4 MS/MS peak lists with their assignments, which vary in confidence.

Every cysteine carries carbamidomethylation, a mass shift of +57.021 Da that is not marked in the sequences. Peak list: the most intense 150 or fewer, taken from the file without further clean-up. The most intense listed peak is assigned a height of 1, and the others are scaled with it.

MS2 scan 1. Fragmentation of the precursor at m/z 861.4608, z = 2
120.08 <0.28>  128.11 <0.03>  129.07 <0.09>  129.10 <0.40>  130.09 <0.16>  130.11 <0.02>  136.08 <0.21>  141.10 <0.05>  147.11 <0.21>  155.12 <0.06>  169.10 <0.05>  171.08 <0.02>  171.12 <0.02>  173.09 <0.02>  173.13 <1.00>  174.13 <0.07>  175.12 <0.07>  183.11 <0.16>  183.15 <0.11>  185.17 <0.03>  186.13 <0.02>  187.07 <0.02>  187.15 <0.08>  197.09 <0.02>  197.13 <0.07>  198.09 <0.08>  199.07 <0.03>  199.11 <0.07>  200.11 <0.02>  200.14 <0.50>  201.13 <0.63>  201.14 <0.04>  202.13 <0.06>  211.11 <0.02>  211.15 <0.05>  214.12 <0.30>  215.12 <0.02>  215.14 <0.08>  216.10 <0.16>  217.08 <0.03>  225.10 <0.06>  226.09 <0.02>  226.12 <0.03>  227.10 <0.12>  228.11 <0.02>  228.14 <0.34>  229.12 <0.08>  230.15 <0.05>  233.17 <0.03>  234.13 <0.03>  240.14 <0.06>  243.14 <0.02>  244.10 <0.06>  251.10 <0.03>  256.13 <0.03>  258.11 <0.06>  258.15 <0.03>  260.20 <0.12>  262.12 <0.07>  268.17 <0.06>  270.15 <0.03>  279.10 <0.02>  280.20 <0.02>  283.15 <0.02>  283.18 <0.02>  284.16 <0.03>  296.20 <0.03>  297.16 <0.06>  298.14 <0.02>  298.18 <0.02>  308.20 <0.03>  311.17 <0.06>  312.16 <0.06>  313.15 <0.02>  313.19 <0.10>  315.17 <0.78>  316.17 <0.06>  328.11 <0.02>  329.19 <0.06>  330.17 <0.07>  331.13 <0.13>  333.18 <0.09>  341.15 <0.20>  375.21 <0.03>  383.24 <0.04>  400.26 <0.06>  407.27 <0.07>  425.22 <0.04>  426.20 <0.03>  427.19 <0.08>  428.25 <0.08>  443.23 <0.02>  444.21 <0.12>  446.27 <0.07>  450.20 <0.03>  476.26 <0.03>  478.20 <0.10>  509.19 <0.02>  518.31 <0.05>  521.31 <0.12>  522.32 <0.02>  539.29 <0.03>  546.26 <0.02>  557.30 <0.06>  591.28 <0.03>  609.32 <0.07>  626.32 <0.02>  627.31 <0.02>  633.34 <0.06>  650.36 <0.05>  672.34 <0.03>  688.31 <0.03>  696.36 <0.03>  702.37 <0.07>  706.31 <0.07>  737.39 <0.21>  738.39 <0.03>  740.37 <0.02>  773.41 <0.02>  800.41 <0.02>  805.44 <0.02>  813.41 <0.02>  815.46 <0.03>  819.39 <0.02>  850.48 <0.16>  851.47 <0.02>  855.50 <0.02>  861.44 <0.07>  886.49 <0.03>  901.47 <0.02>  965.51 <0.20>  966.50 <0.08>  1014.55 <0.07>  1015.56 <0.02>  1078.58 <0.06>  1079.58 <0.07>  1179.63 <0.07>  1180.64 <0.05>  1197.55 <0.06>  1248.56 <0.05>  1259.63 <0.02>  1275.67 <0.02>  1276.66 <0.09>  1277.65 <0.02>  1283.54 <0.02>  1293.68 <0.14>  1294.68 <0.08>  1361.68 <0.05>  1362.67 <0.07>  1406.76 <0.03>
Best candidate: SININTIDISENFIK with an M+1 precursor
Conf.: 0.90
Mods: none | Molecular formula: C76H125N19O26 | Intensity explained: 67% | Bond coverage: 13 of 14 | Stretches of unproven order: S1-I2
What each peak is:
m/z 120.08: immonium F
m/z 129.10: y1-H2O
m/z 130.09: y1-NH3
m/z 130.11: y1-H2O iso1
m/z 147.11: y1
m/z 173.13: a2
m/z 174.13: a2 iso1
m/z 183.11: b2-H2O
m/z 187.15: internal TI-CO
m/z 197.13: internal TI-H2O
m/z 198.09: internal NT-H2O
m/z 199.07: internal SE-H2O
m/z 200.14: internal IN-CO
m/z 201.13: b2
m/z 201.14: internal IN-CO iso1
m/z 202.13: b2 iso1
m/z 215.14: internal TI
m/z 216.10: internal NT
m/z 217.08: internal SE
m/z 226.09: internal EN-H2O
m/z 228.14: internal IN
m/z 229.12: internal ID
m/z 234.13: internal NF-CO
m/z 244.10: internal EN
m/z 260.20: y2
m/z 262.12: internal NF
m/z 297.16: b3-H2O
m/z 298.14: b3-NH3
m/z 311.17: internal INT-H2O
m/z 312.16: internal TID-H2O
m/z 315.17: b3
m/z 316.17: b3 iso1
m/z 329.19: internal INT
m/z 330.17: internal TID
m/z 331.13: internal SEN
m/z 375.21: internal NFI
m/z 400.26: a4
m/z 407.27: y3
m/z 428.25: b4
m/z 443.23: internal NINT
m/z 444.21: internal NTID
m/z 478.20: internal SENF
m/z 521.31: y4
m/z 522.32: y4 iso1
m/z 626.32: b6-NH3
m/z 633.34: y5-NH3
m/z 650.36: y5
m/z 737.39: y6
m/z 738.39: y6 iso1
m/z 850.48: y7
m/z 851.47: y7 iso1
m/z 965.51: y8
m/z 966.50: y8 iso1
m/z 1078.58: y9
m/z 1079.58: y9 iso1
m/z 1179.63: y10
m/z 1180.64: y10 iso1
m/z 1275.67: y11-H2O
m/z 1276.66: y11-NH3
m/z 1277.65: y11-NH3 iso1
m/z 1293.68: y11
m/z 1294.68: y11 iso1
m/z 1406.76: y12

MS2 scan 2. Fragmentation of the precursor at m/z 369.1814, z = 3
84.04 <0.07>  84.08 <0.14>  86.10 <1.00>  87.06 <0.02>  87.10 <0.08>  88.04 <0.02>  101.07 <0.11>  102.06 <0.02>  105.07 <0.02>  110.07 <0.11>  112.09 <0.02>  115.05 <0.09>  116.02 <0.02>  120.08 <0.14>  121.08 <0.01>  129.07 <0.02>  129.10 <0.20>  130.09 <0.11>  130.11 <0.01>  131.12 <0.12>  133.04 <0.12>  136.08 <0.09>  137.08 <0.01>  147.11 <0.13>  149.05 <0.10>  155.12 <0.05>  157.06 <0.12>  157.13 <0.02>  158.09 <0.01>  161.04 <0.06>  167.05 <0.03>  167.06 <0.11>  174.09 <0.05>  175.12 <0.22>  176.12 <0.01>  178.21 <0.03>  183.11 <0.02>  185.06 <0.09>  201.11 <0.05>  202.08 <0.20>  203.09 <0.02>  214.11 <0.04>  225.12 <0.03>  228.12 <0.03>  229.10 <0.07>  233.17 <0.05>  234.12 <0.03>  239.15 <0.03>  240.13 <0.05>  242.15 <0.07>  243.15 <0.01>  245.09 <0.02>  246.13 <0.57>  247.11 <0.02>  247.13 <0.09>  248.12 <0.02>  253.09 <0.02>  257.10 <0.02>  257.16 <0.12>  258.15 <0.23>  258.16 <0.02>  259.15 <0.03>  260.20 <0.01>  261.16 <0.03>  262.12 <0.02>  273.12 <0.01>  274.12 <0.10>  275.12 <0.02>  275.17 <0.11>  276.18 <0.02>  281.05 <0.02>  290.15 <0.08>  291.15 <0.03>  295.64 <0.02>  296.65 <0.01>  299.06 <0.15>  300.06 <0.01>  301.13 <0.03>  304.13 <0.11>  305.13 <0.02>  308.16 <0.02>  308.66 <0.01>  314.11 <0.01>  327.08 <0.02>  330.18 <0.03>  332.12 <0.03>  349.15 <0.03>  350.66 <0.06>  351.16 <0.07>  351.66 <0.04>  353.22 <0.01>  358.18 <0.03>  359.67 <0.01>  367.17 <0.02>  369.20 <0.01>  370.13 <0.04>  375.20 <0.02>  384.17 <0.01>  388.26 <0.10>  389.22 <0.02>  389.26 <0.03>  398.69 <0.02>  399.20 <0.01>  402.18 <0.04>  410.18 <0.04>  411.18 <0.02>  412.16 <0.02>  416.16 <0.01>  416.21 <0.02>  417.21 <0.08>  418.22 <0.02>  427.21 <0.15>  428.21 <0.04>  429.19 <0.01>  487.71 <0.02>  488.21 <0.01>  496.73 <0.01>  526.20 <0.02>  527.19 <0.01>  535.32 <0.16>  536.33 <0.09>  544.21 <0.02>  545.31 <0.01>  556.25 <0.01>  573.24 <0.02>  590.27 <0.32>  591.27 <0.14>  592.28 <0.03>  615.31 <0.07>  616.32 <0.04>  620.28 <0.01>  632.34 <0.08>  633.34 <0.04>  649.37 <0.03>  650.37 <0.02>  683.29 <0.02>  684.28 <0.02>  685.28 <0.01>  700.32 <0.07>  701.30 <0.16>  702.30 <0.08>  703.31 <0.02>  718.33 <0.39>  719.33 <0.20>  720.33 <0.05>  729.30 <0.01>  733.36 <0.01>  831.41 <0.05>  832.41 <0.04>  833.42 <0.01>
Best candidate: ICIQYHDR with an M+1 precursor
Conf.: 0.99
Mods: only the fixed ones | Molecular formula: C47H73N15O14S | Intensity explained: 53% | Bond coverage: 6 of 7 | Stretches of unproven order: I1-C2
What each peak is:
m/z 84.04: immonium Q-NH3
m/z 86.10: immonium L/I
m/z 87.10: immonium L/I iso1
m/z 88.04: immonium D
m/z 101.07: immonium Q
m/z 110.07: immonium H
m/z 112.09: immonium R-NH3
m/z 133.04: immonium C(cam)
m/z 136.08: immonium Y
m/z 137.08: immonium Y iso1
m/z 158.09: y1-NH3
m/z 175.12: y1
m/z 176.12: y1 iso1
m/z 214.11: y3++
m/z 242.15: internal IQ
m/z 243.15: internal IQ iso1
m/z 246.13: a2
m/z 247.13: a2 iso1
m/z 253.09: internal HD
m/z 273.12: y2-NH3
m/z 274.12: b2
m/z 275.12: b2 iso1
m/z 290.15: y2
m/z 291.15: y2 iso1
m/z 295.64: y4++
m/z 301.13: internal YH
m/z 350.66: y5-H2O++
m/z 351.16: y5-NH3++
m/z 351.66: y5-NH3++ iso1
m/z 359.67: y5++
m/z 402.18: internal CIQ
m/z 410.18: y3-NH3
m/z 411.18: y3-NH3 iso1
m/z 416.16: internal YHD
m/z 416.21: y6++
m/z 427.21: y3
m/z 428.21: y3 iso1
m/z 429.19: internal QYH
m/z 487.71: y7-NH3++
m/z 488.21: y7-NH3++ iso1
m/z 544.21: internal QYHD
m/z 573.24: y4-NH3
m/z 590.27: y4
m/z 591.27: y4 iso1
m/z 592.28: y4 iso2
m/z 700.32: y5-H2O
m/z 701.30: y5-NH3
m/z 702.30: y5-NH3 iso1
m/z 703.31: y5-NH3 iso2
m/z 718.33: y5
m/z 719.33: y5 iso1
m/z 720.33: y5 iso2
m/z 831.41: y6
m/z 832.41: y6 iso1
m/z 833.42: y6 iso2

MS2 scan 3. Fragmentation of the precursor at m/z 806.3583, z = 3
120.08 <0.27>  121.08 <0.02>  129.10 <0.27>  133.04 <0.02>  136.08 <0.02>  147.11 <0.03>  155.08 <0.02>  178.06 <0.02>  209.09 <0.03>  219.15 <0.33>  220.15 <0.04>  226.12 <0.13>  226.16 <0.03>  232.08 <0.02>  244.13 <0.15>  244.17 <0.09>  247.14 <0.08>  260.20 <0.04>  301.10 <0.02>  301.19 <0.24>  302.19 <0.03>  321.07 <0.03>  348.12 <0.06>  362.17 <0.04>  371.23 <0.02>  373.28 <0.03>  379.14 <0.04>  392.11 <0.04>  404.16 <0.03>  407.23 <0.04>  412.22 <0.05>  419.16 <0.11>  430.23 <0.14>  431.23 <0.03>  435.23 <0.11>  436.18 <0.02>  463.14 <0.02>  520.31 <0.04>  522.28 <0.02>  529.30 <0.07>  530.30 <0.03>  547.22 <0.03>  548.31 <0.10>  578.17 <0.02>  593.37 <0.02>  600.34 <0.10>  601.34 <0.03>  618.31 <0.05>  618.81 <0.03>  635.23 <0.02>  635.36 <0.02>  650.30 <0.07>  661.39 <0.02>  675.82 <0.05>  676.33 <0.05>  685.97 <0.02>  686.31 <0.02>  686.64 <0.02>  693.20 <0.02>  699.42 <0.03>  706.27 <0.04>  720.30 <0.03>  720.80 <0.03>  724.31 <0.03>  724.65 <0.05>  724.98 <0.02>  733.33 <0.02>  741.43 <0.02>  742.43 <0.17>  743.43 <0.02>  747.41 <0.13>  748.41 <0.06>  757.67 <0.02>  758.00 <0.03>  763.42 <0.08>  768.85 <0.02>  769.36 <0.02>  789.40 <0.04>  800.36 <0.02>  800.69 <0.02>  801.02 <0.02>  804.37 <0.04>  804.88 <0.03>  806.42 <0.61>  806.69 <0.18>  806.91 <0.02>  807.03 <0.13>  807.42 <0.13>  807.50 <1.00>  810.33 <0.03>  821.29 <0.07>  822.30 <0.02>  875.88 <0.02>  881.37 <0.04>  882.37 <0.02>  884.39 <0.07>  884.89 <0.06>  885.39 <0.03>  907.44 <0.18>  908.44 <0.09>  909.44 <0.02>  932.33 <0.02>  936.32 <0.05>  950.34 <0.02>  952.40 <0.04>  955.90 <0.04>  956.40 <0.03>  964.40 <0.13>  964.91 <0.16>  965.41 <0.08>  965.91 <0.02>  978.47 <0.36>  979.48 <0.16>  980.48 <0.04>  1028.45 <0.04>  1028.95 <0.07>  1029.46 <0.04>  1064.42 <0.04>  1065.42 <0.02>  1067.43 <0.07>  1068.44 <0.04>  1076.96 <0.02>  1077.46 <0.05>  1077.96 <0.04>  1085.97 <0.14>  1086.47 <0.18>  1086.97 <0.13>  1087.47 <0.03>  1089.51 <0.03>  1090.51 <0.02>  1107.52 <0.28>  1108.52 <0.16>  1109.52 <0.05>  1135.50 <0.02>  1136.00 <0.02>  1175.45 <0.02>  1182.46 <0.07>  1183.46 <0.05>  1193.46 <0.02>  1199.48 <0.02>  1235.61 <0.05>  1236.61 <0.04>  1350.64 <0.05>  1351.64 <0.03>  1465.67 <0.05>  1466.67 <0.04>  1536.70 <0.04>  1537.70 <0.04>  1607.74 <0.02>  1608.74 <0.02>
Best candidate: FVDKCCAADDKEACFAVEGPK
Conf.: 0.99
Mods: only the fixed ones | Molecular formula: C102H157N27O35S3 | Intensity explained: 64% | Bond coverage: 20 of 20 | Stretches of unproven order: none
What each peak is:
m/z 120.08: immonium F
m/z 121.08: immonium F iso1
m/z 129.10: y1-H2O
m/z 133.04: immonium C(cam)
m/z 147.11: y1
m/z 155.08: internal GP
m/z 219.15: a2
m/z 220.15: a2 iso1
m/z 226.16: y2-H2O
m/z 232.08: internal CA
m/z 244.13: internal DK
m/z 244.17: y2
m/z 247.14: b2
m/z 301.19: y3
m/z 302.19: y3 iso1
m/z 321.07: internal CC
m/z 362.17: b3
m/z 379.14: internal ACF
m/z 392.11: internal CCA
m/z 404.16: internal DKC
m/z 412.22: y4-H2O
m/z 430.23: y4
m/z 431.23: y4 iso1
m/z 463.14: internal CCAA
m/z 529.30: y5
m/z 530.30: y5 iso1
m/z 600.34: y6
m/z 601.34: y6 iso1
m/z 618.31: y11++
m/z 618.81: y11++ iso1
m/z 650.30: b5
m/z 675.82: y12++
m/z 676.33: y12++ iso1
m/z 685.97: y18+++
m/z 686.31: y18+++ iso1
m/z 686.64: y18+++ iso2
m/z 720.30: b12++
m/z 720.80: b12++ iso1
m/z 724.31: y19+++
m/z 724.65: y19+++ iso1
m/z 724.98: y19+++ iso2
m/z 733.33: y13++
m/z 747.41: y7
m/z 748.41: y7 iso1
m/z 768.85: y14++
m/z 769.36: y14++ iso1
m/z 800.36: precursor-H2O+++
m/z 800.69: precursor-H2O+++ iso1
m/z 801.02: precursor-H2O+++ iso2
m/z 804.37: y15++
m/z 804.88: y15++ iso1
m/z 810.33: b6
m/z 875.88: y16-NH3++
m/z 881.37: b7
m/z 882.37: b7 iso1
m/z 884.39: y16++
m/z 884.89: y16++ iso1
m/z 885.39: y16++ iso2
m/z 907.44: y8
m/z 908.44: y8 iso1
m/z 909.44: y8 iso2
m/z 952.40: b8
m/z 955.90: y17-NH3++
m/z 956.40: y17-NH3++ iso1
m/z 964.40: y17++
m/z 964.91: y17++ iso1
m/z 965.41: y17++ iso2
m/z 965.91: y17++ iso3
m/z 978.47: y9
m/z 979.48: y9 iso1
m/z 980.48: y9 iso2
m/z 1028.45: y18++
m/z 1028.95: y18++ iso1
m/z 1029.46: y18++ iso2
m/z 1067.43: b9
m/z 1068.44: b9 iso1
m/z 1076.96: y19-H2O++
m/z 1077.46: y19-NH3++
m/z 1077.96: y19-NH3++ iso1
m/z 1085.97: y19++
m/z 1086.47: y19++ iso1
m/z 1086.97: y19++ iso2
m/z 1087.47: y19++ iso3
m/z 1089.51: y10-H2O
m/z 1090.51: y10-H2O iso1
m/z 1107.52: y10
m/z 1108.52: y10 iso1
m/z 1109.52: y10 iso2
m/z 1135.50: y20++
m/z 1136.00: y20++ iso1
m/z 1182.46: b10
m/z 1183.46: b10 iso1
m/z 1235.61: y11
m/z 1236.61: y11 iso1
m/z 1350.64: y12
m/z 1351.64: y12 iso1
m/z 1465.67: y13
m/z 1466.67: y13 iso1
m/z 1536.70: y14
m/z 1537.70: y14 iso1
m/z 1607.74: y15
m/z 1608.74: y15 iso1

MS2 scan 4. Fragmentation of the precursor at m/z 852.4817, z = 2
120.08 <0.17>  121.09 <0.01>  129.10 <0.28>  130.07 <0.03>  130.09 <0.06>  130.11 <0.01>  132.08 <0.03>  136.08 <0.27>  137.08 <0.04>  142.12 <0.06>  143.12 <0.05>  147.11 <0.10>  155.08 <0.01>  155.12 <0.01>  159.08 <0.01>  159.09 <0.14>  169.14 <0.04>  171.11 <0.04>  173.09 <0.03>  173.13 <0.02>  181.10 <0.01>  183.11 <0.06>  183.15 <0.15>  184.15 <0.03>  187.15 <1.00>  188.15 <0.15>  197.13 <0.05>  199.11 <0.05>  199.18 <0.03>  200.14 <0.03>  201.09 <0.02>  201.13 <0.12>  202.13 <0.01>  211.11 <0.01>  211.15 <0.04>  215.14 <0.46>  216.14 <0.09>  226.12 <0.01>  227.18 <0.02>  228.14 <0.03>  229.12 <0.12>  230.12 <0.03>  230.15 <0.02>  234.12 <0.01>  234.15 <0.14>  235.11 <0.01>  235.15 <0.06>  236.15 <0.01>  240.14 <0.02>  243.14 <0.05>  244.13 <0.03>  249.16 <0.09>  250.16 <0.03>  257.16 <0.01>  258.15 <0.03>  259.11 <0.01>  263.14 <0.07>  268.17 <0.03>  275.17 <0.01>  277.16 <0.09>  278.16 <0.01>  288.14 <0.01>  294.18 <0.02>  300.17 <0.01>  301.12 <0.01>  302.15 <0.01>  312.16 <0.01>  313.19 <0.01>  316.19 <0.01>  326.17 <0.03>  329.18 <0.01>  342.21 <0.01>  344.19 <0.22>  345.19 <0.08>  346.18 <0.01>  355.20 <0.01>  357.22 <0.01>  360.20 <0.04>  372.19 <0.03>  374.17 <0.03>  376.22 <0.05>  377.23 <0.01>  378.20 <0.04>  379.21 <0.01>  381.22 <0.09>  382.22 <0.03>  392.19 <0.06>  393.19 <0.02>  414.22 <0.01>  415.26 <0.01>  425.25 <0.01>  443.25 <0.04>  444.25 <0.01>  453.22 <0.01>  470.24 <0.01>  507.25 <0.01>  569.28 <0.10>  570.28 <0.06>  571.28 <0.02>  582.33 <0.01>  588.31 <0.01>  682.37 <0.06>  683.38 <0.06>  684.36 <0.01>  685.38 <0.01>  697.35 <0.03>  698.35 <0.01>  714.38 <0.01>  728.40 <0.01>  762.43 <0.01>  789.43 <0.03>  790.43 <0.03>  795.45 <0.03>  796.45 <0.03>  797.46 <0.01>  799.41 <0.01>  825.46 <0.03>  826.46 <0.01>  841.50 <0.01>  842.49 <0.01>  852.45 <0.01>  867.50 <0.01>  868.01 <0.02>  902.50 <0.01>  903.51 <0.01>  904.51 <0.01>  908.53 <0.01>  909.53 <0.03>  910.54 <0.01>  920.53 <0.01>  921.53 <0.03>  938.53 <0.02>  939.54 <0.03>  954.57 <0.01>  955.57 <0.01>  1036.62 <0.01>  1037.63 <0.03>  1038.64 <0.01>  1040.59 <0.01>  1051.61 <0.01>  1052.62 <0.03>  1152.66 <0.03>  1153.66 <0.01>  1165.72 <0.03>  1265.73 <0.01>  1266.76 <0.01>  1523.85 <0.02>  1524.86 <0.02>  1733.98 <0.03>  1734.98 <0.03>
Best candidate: unknown

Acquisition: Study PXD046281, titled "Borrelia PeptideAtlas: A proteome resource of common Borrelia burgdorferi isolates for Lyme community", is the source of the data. Source species: Borreliella burgdorferi. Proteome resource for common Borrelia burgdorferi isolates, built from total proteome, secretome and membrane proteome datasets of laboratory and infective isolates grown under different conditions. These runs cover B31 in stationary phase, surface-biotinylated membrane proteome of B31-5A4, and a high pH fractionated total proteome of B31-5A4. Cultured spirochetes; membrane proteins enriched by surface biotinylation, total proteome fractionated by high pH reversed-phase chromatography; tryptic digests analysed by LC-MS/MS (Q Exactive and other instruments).